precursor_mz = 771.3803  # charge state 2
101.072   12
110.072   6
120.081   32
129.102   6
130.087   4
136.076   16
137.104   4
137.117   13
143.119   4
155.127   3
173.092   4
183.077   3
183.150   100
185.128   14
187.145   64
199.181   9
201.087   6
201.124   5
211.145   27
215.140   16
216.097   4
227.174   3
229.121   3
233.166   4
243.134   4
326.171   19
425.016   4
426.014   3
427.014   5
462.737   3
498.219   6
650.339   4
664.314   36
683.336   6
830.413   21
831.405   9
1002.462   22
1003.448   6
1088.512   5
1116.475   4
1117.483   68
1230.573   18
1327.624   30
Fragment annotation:
120.081 Imm-F
136.076 Imm-Y
183.150 internal IP-CO
185.128 y1
187.145 a2
201.124 internal ID-CO
211.145 internal IP
215.140 b2
229.121 internal ID
326.171 internal PID
498.219 internal PIDGD
664.314 y11++
683.336 y5
830.413 y6
1002.462 y8
1117.483 y9
1230.573 y10
1327.624 y11
Best candidate: TIPIDGDFFSYTR(+10)
P(correct): 0.99
Modifications: a heavy SILAC label on R13; Molecular formula: C65[13C]6H102N12[15N]4O22; Precursor mass error: +1.5 ppm; Precursor neutral mass: 1540.746 Da; Residues whose order the peaks leave open: T1-I2, G6-D7, F9-T12

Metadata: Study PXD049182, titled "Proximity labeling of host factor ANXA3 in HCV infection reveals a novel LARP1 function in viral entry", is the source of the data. Sample details: organism: Homo sapiens; hepatitis C virus; strain: Huh7.5; material: cell lysate streptavidin pull-down; extract: biotinylated proteins, streptavidin enrichment, in-gel trypsin digest. Proteolysis was carried out with trypsin. Instrument and fragmentation method: Q Exactive, HCD.